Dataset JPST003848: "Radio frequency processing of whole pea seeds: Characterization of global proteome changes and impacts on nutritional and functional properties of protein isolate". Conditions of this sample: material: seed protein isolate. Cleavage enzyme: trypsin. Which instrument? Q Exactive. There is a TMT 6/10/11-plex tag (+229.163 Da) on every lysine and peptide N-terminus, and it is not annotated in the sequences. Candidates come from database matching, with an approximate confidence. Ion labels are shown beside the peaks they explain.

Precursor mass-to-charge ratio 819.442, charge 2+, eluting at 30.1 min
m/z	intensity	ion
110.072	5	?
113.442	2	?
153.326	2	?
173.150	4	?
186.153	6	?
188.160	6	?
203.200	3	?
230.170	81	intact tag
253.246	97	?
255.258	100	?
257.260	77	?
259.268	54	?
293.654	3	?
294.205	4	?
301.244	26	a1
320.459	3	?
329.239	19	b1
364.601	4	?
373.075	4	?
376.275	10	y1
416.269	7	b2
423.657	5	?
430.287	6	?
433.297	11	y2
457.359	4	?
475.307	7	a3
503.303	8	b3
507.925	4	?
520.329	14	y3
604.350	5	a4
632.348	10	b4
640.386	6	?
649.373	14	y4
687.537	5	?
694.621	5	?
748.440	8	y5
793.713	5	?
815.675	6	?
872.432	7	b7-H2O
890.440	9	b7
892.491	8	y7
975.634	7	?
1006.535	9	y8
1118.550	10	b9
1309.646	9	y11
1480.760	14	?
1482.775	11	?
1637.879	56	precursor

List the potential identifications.
VSSENGSVESGK
Est. probability: 0.99

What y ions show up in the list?
y1, y2, y3, y4, y5, y7, y8 and y11.

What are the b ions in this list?
b1, b2, b3, b4, b7 and b9.

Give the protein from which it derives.
Aspartyl aminopeptidase (KIW84_054054, A0A9D4WUR9, Pisum sativum), residues 197 to 208.

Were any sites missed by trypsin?
None were missed.